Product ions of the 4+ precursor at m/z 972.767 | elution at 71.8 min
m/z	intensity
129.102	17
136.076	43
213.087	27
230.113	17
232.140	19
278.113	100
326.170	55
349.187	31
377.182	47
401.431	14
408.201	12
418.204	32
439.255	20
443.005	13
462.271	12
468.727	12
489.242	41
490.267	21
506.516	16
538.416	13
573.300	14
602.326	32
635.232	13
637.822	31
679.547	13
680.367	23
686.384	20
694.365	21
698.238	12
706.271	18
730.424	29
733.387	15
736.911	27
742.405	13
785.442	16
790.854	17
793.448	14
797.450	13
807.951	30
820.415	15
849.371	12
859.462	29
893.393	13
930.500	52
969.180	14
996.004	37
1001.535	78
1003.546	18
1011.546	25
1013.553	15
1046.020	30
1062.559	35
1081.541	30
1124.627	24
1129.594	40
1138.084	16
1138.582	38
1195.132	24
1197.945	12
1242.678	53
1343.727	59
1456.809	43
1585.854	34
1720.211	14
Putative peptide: GGYVLKDSGGKPDIILIATGSEMEITLQAAEKLAGEGR [0.99]
PTMs: none
Molecular formula: C169H283N45O57S
Intensity explained: 69%
Backbone bonds with an ion: 24 of 37
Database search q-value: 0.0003
From protein: Transketolase 2 (tktB, P33570)
Species: Escherichia coli
Measured neutral mass: 3887.039 Da
Residues the ladder does not order: G1-Y3, K6-D7, G9-K11, P12-D13, T19-M23, G35-E36, G37-R38
Identified fragments:
278.11 → b3
1001.54 → y10
1343.73 → y13
326.17 → internal-PDI
1242.68 → y12
930.50 → y9
377.18 → b4
1456.81 → y14
136.08 → imm. Y
489.24 → y5
1129.59 → y11
1138.58 → y22++ isotope
1062.56 → b11
1585.85 → y15
602.33 → y6
418.20 → y4
349.19 → a4
637.82 → b13++
1046.02 → y20++
1081.54 → y21++
859.46 → y8
730.42 → y7
213.09 → internal-PD
490.27 → b5
694.37 → b14++
439.26 → internal-PDII
232.14 → y2
230.11 → internal-ATG
1138.08 → y22++
1013.55 → b21-NH3++
733.39 → b7
820.42 → b8
462.27 → a5

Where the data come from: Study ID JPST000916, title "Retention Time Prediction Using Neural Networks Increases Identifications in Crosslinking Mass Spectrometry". The sample material stems from Escherichia coli. E. coli K-12 lysate SEC-fractionated, crosslinked with DSS, pooled, reduced/alkylated, LysC/trypsin digested, SCX and hSAX fractionated; nano-RP C18 50 cm LC, Q Exactive HF (or Fusion Lumos), top10 stepped-HCD, precursors z=3-6. The sample: material: Fanconi anaemia monoubiquitin ligase complex; extract: SCX fractionation; fraction: SCX 25 to 28. enzyme=trypsin.